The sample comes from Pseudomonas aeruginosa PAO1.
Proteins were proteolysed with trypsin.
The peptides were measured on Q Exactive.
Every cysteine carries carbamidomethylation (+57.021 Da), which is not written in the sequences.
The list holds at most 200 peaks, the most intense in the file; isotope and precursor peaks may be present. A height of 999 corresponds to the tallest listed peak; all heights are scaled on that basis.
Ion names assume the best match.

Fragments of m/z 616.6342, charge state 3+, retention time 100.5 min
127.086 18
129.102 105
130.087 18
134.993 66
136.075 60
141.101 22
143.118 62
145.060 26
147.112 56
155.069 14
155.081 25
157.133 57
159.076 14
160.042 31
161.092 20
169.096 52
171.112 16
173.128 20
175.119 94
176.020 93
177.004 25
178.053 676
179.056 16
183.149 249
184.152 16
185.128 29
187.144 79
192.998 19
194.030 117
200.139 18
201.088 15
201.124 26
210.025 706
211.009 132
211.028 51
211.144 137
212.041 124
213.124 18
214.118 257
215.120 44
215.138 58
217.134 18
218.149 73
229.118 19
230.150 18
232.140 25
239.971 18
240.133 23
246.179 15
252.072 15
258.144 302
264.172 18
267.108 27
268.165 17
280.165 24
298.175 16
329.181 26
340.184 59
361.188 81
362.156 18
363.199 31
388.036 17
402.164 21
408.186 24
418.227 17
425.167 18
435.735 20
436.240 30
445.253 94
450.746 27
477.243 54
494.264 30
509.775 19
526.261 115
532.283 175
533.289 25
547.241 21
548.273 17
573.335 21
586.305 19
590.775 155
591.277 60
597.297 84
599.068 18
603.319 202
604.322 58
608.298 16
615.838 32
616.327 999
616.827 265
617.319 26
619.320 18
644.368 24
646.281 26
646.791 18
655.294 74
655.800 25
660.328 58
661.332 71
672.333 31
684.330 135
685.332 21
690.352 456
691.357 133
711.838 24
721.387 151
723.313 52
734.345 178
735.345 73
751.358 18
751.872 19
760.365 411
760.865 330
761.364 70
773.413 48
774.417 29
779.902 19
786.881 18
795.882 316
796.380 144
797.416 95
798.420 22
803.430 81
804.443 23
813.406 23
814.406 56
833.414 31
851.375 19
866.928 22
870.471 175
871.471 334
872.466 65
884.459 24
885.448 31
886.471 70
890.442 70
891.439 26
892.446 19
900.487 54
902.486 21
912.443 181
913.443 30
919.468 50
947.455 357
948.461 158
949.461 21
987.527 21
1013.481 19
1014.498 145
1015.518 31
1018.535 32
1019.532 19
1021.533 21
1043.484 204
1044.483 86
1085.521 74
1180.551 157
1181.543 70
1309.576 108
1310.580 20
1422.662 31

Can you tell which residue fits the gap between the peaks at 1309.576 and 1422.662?
Peak-to-peak difference 113.086; matches leucine or isoleucine (L/I), residue mass 113.084.

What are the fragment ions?
175.119 -> y1 +R; 363.199 -> y3 +ST; 526.261 -> y4 +Y; 597.297 -> y5 +A; 684.330 -> y6 +S; 797.416 -> y7 +L; 912.443 -> y8 +D; 1043.484 -> y9 +M; 1180.551 -> y10 +H; 590.775 -> y10^2; 1309.576 -> y11 +E; 655.294 -> y11^2; 1422.662 -> y12 +I; 711.838 -> y12^2; 760.365 -> y13^2 +P; 795.882 -> y14^2 +A; 145.060 -> b2 +SG; 258.144 -> b3 +I; 329.181 -> b4 +A; 786.881 -> b15^2; 751.358 -> y13-H2O^2; 240.133 -> b3-H2O; 734.345 -> b14-H2O^2; 230.150 -> a3; 340.184 -> PIE internal; 477.243 -> PIEH internal; 723.313 -> PIEHMD internal; 136.075 -> Imm-Y; 591.277 -> y10^2 isotope; 655.800 -> y11^2 isotope; 685.332 -> y6 isotope; 760.865 -> y13^2 isotope; 761.364 -> y13^2 2nd isotope; 796.380 -> y14^2 isotope; 798.420 -> y7 isotope; 913.443 -> y8 isotope; 1044.483 -> y9 isotope; 1310.580 -> y11 isotope

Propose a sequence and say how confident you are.
SGIAPIEHMDLSAYSTR
How sure: almost certain
Close rivals: n/a
Apparently also in the isolation window: VNFPIIADADR, charge 2, m/z 615.83; its peaks: 214.118 -> b2; 361.188 -> b3; 660.328 -> y6; 773.413 -> y7; 870.471 -> b8